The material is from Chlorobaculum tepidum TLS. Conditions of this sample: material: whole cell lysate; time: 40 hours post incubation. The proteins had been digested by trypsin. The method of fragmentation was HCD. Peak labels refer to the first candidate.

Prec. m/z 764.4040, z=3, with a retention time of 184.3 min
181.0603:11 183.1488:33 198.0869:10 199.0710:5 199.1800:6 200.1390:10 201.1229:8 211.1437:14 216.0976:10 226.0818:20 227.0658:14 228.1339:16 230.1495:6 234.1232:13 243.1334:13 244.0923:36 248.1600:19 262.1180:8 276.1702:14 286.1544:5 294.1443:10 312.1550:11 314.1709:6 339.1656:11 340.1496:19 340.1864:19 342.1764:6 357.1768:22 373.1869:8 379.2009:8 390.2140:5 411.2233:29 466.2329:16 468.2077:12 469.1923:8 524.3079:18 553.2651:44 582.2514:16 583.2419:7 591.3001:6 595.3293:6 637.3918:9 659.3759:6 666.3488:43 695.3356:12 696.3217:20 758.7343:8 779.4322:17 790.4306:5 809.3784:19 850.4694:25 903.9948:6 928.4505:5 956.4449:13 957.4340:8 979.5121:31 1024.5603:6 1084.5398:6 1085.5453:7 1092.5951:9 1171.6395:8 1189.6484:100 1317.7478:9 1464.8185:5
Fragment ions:
  248.1600 y2 +TK
  379.2009 y3 +M
  466.2329 y4 +S
  553.2651 y5 +S
  666.3488 y6 +I
  779.4322 y7 +I
  850.4694 y8 +A
  979.5121 y9 +E
  1092.5951 y10 +I
  1189.6484 y11 +P
  595.3293 y11++
  1317.7478 y12 +K
  659.3759 y12++
  1464.8185 y13 +F
  1024.5603 y18++
  244.0923 b2 +QD
  357.1768 b3 +L
  230.1495 y2-H2O
  1171.6395 y11-H2O
  226.0818 b2-H2O
  227.0658 b2-NH3
  339.1656 b3-H2O
  340.1496 b3-NH3
  468.2077 b4-H2O
  469.1923 b4-NH3
  582.2514 b5-H2O
  695.3356 b6-H2O
  696.3217 b6-NH3
  809.3784 b7-H2O
  956.4449 b8-H2O
  957.4340 b8-NH3
  1084.5398 b9-H2O
  591.3001 b10-H2O++
  216.0976 a2
  758.7343 p-NH3+++
  183.1488 internal-PI-CO
  200.1390 internal-NI-CO
  201.1229 internal-IS
  211.1437 internal-PI
  228.1339 internal-NI
  234.1232 internal-NF-CO
  243.1334 internal-LE
  262.1180 internal-NF
  276.1702 internal-FK
  314.1709 internal-IEA
  340.1864 internal-PIE
  342.1764 internal-NIN
  390.2140 internal-NFK
  411.2233 internal-PIEA
  524.3079 internal-PIEAI
  637.3918 internal-PIEAII
  1085.5453 b9-H2O iso1
ID: QDLENINFKPIEAIISSMTK - confident
Formula: C101H167N25O33S
Calculated mass: 2290.1879 Da
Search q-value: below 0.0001
Protein: Signal recognition particle protein (ffh, Q8KD87)
Position in protein: 362-381
Protein's organism: Chlorobaculum tepidum
Observed mass: 2290.190 Da
Residues whose order the peaks leave open: Q1-D2, E4-N7, T19-K20